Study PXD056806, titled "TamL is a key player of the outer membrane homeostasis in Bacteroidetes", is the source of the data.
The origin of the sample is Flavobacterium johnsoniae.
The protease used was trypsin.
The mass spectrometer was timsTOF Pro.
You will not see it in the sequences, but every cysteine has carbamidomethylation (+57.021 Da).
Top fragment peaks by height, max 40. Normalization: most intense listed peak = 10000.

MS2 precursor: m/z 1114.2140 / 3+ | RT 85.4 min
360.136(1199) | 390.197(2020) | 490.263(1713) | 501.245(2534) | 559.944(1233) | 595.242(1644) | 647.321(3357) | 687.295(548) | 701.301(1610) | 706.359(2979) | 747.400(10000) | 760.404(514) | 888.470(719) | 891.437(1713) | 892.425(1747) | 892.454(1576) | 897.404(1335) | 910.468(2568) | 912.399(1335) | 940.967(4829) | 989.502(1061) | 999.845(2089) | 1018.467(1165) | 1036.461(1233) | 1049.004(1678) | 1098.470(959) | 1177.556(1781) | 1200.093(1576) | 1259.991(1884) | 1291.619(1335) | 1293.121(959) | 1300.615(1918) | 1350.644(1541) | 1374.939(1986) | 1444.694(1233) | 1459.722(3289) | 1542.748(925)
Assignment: (pyro)-QLQFFIQTDENIVPDETTSLQYPFIENK
Certainty: 90%
PTMs: cyclisation to pyroglutamate on the N-terminus
Explained intensity: 41%
Organism: Flavobacterium johnsoniae
Observed mass: 3339.620 Da
Order not fixed by the main ion series: Q1-F5, D9-I12, P14-Q21, P23-I25, E26-K28
Fragment ions:
* 390.197 = y3
* 647.321 = b5
* 747.400 = y6
* 760.404 = b6
* 888.470 = b7
* 891.437 = y15++
* 892.454 = y7-H2O
* 910.468 = y7
* 940.967 = y16++
* 989.502 = b8
* 1542.748 = b13-NH3